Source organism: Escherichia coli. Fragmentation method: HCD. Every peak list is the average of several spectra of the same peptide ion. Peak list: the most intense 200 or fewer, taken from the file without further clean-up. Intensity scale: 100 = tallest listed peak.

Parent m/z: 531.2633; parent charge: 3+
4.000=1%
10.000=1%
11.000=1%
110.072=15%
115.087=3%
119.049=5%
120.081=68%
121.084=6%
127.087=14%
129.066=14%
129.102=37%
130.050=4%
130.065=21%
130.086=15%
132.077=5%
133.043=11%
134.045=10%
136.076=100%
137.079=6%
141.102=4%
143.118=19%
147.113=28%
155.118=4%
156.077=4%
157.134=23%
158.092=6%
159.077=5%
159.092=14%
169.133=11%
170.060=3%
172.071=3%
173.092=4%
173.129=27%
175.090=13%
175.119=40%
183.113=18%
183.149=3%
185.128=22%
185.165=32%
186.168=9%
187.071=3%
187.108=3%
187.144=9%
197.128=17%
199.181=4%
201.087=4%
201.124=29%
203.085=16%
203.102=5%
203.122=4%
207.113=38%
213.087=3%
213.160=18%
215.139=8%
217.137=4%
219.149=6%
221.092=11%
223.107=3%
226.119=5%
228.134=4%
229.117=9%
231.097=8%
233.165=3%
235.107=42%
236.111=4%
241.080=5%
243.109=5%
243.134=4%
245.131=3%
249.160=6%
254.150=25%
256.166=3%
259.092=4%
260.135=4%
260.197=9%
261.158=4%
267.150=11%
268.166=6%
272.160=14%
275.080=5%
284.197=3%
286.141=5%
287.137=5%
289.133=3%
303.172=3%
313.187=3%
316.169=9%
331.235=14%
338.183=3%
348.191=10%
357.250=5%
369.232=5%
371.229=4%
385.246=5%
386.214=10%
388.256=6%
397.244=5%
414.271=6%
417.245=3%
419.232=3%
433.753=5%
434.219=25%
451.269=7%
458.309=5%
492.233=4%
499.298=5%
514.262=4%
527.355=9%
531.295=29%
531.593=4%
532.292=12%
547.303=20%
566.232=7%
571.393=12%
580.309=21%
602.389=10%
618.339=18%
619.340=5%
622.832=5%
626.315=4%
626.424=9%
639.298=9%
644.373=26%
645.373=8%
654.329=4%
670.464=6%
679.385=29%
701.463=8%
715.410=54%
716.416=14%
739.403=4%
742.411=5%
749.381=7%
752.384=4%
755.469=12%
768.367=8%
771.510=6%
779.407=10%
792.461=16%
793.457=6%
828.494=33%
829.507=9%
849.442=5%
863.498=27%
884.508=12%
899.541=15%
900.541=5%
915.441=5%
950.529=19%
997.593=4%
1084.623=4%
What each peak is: y1 +R at 175.119 | y4 +GAM at 434.219 | y5 +L at 547.303 | y6 +A at 618.339 | y7 +M at 749.381 | b2 +AM at 203.085 | b3 +L at 316.169 | y1-NH3 at 158.092 | y2-NH3 at 289.133 | a2 at 175.090 | y6 isotope at 619.340
Top hit: AMLVANDQMALGAMR
Estimated confidence: good, 90%
Other contenders: none close
Explained intensity: 9%; Protein match: Lactose operon repressor (lacI, P03023); Position in protein: 241-255; Protein's organism: Escherichia coli; Residues the ladder does not order: A1-M2, V4-Q8, G12-M14